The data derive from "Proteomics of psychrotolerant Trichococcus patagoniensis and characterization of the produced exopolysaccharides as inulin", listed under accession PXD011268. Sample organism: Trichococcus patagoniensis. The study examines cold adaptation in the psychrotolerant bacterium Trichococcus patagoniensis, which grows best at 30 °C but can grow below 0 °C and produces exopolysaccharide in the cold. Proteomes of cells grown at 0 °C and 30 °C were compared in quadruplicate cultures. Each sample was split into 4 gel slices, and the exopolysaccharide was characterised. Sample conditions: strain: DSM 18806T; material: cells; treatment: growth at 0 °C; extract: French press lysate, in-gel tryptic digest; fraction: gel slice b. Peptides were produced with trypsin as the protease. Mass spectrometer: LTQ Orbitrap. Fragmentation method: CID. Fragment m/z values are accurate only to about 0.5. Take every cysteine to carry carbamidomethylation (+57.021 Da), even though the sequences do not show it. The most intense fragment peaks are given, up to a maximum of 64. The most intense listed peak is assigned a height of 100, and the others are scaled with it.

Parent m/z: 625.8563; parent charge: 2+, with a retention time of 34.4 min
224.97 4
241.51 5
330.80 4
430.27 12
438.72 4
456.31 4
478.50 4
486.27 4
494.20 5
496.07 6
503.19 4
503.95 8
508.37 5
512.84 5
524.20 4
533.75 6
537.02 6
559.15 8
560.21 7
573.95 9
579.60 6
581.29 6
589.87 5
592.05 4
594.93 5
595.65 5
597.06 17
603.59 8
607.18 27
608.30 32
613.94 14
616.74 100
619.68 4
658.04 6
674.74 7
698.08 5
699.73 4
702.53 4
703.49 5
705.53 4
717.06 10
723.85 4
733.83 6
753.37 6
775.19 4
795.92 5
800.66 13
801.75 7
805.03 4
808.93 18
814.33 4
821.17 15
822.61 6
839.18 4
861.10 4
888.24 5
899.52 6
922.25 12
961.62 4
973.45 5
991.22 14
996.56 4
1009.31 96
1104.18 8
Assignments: 559.15 y5, 658.04 y6 +V, 922.25 y8 +TY, 1009.31 y9 +S, 991.22 b9, 1104.18 b10 +L, 224.97 b2-17, 861.10 b8-17, 430.27 y4 or b4, 821.17 b7 or y7, 616.74 p-18^2
First choice: LQSTYVEGLLK
How sure: 0.99
Explained intensity: 43%
Bonds covered: 6 of 10
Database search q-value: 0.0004
Measured neutral mass: 1249.698 Da
Stretches of unproven order: L1-Q2, T4-Y5, E7-L9